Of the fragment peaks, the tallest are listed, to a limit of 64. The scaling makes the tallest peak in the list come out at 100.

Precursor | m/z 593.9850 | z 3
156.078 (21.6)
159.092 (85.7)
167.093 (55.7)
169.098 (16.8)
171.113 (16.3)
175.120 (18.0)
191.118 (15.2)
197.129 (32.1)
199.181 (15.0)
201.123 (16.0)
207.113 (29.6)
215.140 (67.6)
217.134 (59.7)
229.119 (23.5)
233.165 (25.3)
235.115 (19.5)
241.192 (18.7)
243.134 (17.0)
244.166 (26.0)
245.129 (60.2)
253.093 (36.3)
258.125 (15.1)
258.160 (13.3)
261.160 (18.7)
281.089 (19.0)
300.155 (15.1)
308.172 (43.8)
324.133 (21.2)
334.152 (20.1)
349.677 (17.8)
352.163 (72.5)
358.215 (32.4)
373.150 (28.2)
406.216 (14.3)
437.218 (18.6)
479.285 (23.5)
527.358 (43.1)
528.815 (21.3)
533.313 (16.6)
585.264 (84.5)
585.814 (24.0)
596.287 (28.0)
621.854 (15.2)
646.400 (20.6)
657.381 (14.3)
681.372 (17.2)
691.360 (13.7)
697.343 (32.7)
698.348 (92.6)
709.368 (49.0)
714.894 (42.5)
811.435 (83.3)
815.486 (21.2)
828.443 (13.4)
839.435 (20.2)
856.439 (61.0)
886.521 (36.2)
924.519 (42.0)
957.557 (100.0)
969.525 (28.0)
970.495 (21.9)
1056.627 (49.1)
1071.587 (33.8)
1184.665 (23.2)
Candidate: VDHPFLFLILHEDK[+57.0215], probability 45%; VDHPFLFLILH[+57.0215]EDK, probability 25%
These differ only in where the modification sits.
Ion assignments for the first candidate:
156.078 (21.6) [none]
159.092 (85.7) [none]
167.093 (55.7) [none]
169.098 (16.8) [none]
171.113 (16.3) [none]
175.120 (18.0) [none]
191.118 (15.2) [none]
197.129 (32.1) [none]
199.181 (15.0) [none]
201.123 (16.0) [none]
207.113 (29.6) [none]
215.140 (67.6) [none]
217.134 (59.7) [none]
229.119 (23.5) [none]
233.165 (25.3) [none]
235.115 (19.5) [none]
241.192 (18.7) [none]
243.134 (17.0) [none]
244.166 (26.0) [none]
245.129 (60.2) [none]
253.093 (36.3) [none]
258.125 (15.1) [none]
258.160 (13.3) [none]
261.160 (18.7) [none]
281.089 (19.0) [none]
300.155 (15.1) [none]
308.172 (43.8) [none]
324.133 (21.2) [none]
334.152 (20.1) [b3-H2O+]
349.677 (17.8) [y5++]
352.163 (72.5) [b3+]
358.215 (32.4) [int PFL]
373.150 (28.2) [none]
406.216 (14.3) [y6++]
437.218 (18.6) [none]
479.285 (23.5) [none]
527.358 (43.1) [none]
528.815 (21.3) [none]
533.313 (16.6) [none]
585.264 (84.5) [y4+]
585.814 (24.0) [none]
596.287 (28.0) [b5+]
621.854 (15.2) [none]
646.400 (20.6) [none]
657.381 (14.3) [none]
681.372 (17.2) [a6+]
691.360 (13.7) [b6-H2O+]
697.343 (32.7) [none]
698.348 (92.6) [y5+]
709.368 (49.0) [b6+]
714.894 (42.5) [y11++]
811.435 (83.3) [y6+]
815.486 (21.2) [none]
828.443 (13.4) [a7+]
839.435 (20.2) [none]
856.439 (61.0) [b7+]
886.521 (36.2) [none]
924.519 (42.0) [y7+]
957.557 (100.0) [none]
969.525 (28.0) [b8+]
970.495 (21.9) [none]
1056.627 (49.1) [none]
1071.587 (33.8) [y8+]
1184.665 (23.2) [y9+]

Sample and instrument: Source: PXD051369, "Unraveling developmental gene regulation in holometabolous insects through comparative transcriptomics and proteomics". Taxonomy: Bombyx mori. The sample: material: whole animal; time: pupa, day 3 post-pupation; stage: pupa. The peptides come from proteins digested with trypsin. MS instrument: Orbitrap Exploris 480 | fragmentation: HCD.